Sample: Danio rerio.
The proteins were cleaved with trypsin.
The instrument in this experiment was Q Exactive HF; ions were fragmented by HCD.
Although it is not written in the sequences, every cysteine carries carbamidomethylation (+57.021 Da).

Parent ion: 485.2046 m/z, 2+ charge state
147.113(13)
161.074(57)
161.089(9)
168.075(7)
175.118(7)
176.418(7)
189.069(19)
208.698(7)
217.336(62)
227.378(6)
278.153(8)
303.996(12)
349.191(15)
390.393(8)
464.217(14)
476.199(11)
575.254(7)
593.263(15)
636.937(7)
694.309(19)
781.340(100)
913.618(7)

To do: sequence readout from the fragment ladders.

With m/z 485.2046 and charge 2+, the precursor has a neutral mass of 968.395 Da.

y ladder from the C-terminus, baseline water + proton = 19.018:
y1 147.113: +128.095 = K
y2 278.153: +131.040 = M
y3 349.191: +71.038 = A
y4 464.217: +115.026 = D
y5 593.263: +129.046 = E
y6 694.309: +101.046 = T
y7 781.340: +87.031 = S
Last y ion to whole peptide (MH+): 188.06 = tentatively G + M, or S + T, order unknown

Sequence with mass gaps: <188.06>STEDAMK.

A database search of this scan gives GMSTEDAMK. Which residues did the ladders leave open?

188.06: GM, 188.062 by calculation
Its calculated mass is 968.394 Da, and the precursor gives 968.395.

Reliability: firm
Explained peaks: y_1 = 147.113; y_2 = 278.153; y_3 = 349.191; y_4 = 464.217; y_5 = 593.263; y_6 = 694.309; y_7 = 781.340; b_2 = 189.069; y_5-H2O = 575.254; a_2 = 161.074; parent-H2O 2+ = 476.199